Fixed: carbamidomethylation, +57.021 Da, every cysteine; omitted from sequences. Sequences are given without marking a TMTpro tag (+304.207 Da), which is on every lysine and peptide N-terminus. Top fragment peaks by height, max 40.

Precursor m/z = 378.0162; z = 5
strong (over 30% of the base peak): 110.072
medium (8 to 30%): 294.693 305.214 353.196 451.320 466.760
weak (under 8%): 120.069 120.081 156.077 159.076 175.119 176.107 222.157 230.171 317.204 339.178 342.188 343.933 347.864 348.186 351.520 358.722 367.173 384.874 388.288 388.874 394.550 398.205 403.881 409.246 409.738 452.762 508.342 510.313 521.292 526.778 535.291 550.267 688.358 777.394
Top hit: REDLNHTGAHK, probability 99%
Molecular formula: C68[13C]14H134N22[15N]4O24
Calculated mass: 1885.0415 Da
Mass error: +1.6 ppm
Explained intensity: 72%
Backbone bonds with an ion: 7 of 10
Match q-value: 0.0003
Observed mass: 1885.045 Da
Stretches of unproven order: R1-D3, G8-A9
Peaks accounted for:
m/z 110.072: imm(H)
m/z 159.076: int. TG
m/z 294.693: y2 2+
m/z 305.214: tag ion
m/z 353.196: b3 2+
m/z 358.722: y4 2+
m/z 367.173: int. HTGA
m/z 409.246: y5 2+
m/z 409.738: b4 2+
m/z 451.320: y1
m/z 466.760: b5 2+
m/z 526.778: b6-NH3 2+
m/z 535.291: b6 2+
m/z 688.358: b3-NH3

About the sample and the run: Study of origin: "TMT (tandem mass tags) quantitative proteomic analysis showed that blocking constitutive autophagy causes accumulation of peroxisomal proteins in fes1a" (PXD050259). This sample is of Arabidopsis thaliana origin. Recorded for this sample: material: seedlings; medium: MS solid medium. The enzyme used for digestion was trypsin. Instrument: Q Exactive HF; fragmentation: HCD.